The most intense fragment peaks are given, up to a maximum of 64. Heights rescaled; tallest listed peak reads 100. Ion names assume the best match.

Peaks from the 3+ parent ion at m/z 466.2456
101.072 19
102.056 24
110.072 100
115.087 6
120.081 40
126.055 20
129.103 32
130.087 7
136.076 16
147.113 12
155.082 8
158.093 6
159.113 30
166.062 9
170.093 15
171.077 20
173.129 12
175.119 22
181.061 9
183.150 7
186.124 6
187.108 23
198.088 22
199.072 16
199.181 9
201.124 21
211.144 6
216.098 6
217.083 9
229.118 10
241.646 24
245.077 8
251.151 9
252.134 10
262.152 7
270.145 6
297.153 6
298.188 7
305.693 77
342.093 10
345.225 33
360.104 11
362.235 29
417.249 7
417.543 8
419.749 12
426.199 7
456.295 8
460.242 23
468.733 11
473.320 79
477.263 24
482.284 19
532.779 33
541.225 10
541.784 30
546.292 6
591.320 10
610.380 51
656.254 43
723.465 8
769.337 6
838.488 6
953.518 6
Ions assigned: {"101.072": "a(1)", "102.056": "Imm-E", "110.072": "Imm-H", "129.103": "y(1)-H2O", "130.087": "y(1)-NH3", "147.113": "y(1)", "159.113": "int(SV-CO)", "187.108": "int(SV)", "198.088": "b(2)-H2O", "199.072": "b(2)-NH3", "201.124": "int(VE-CO)", "216.098": "b(2)", "217.083": "int(EN[+0.9840]-CO)", "229.118": "int(VE)", "245.077": "int(EN[+0.9840])", "251.151": "int(IH)", "297.153": "b(3)-H2O", "305.693": "y(5)^2", "342.093": "int(EN[+0.9840]D-H2O)", "360.104": "int(EN[+0.9840]D)", "362.235": "y(6)^2", "419.749": "y(7)^2", "426.199": "b(4)-H2O", "456.295": "y(4)-NH3", "460.242": "precursor-H2O^3", "473.320": "y(4)", "477.263": "y(8)^2", "532.779": "y(9)-H2O^2", "541.225": "b(5)-H2O", "541.784": "y(9)^2", "591.320": "y(10)^2", "610.380": "y(5)", "656.254": "b(6)-H2O", "723.465": "y(6)", "769.337": "b(7)-H2O", "838.488": "y(7)", "953.518": "y(8)"}
Possible sequences:
  QSVEN[+0.9840]DIHGLRK | 99%
Theoretical neutral mass: 1395.7106 Da
Explained intensity: 71%
Measured neutral mass: 1395.715 Da
Residues whose order the peaks leave open: Q1-S2, G9-R11

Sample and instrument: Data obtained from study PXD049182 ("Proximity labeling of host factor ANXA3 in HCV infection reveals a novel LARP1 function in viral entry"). The sample: organism: Homo sapiens; hepatitis C virus; strain: Huh7.5; material: cell lysate streptavidin pull-down; extract: biotinylated proteins, streptavidin enrichment, in-gel trypsin digest. Digest: trypsin. MS instrument: Q Exactive | fragmentation: HCD.